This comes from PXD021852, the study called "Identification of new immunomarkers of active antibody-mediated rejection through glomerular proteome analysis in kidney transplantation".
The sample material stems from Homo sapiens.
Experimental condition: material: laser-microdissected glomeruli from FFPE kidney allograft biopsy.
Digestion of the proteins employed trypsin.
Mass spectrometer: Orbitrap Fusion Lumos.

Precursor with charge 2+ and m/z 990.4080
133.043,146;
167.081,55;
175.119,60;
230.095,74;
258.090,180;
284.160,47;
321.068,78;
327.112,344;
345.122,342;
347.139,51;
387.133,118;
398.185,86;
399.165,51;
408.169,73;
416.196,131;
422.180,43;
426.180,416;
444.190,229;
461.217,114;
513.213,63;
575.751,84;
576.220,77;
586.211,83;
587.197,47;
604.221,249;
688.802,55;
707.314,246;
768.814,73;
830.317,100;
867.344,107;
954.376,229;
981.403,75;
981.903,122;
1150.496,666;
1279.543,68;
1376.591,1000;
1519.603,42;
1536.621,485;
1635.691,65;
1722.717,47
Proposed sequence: C[Carbamidomethyl]PSVC[Carbamidomethyl]PEPVSC[Carbamidomethyl]PSTSC[Carbamidomethyl]R (99%)
PTMs: carbamidomethylation on C1, carbamidomethylation on C5, carbamidomethylation on C11 and carbamidomethylation on C16
Calculated monoisotopic mass: 1978.8005 Da
Error: +0.5 ppm
Matched intensity: 90%
Protein: Keratin-associated protein 16-1 (KRTAP16-1, A8MUX0)
Residues: 339-355
Taxon: Homo sapiens
Precursor neutral mass: 1978.801 Da
Labelled peaks:
a(1) 133.043
y(1) 175.119
a(2) 230.095
b(2) 258.090
PSV internal 284.160
b(3)-H2O 327.112
b(3) 345.122
SVC[Carbamidomethyl] internal 347.139
C[Carbamidomethyl]PE internal 387.133
a(4) 416.196
y(3) 422.180
b(4)-H2O 426.180
b(4) 444.190
y(10)(2+) 575.751
b(5)-H2O 586.211
b(5) 604.221
y(12)(2+) 688.802
y(6) 707.314
y(13)(2+) 768.814
b(7) 830.317
y(7) 867.344
y(8) 954.376
parent-H2O(2+) 981.403
parent-H2O(2+) M+1 981.903
y(10) 1150.496
y(11) 1279.543
y(12) 1376.591
y(13)-NH3 1519.603
y(13) 1536.621
y(14) 1635.691
y(15) 1722.717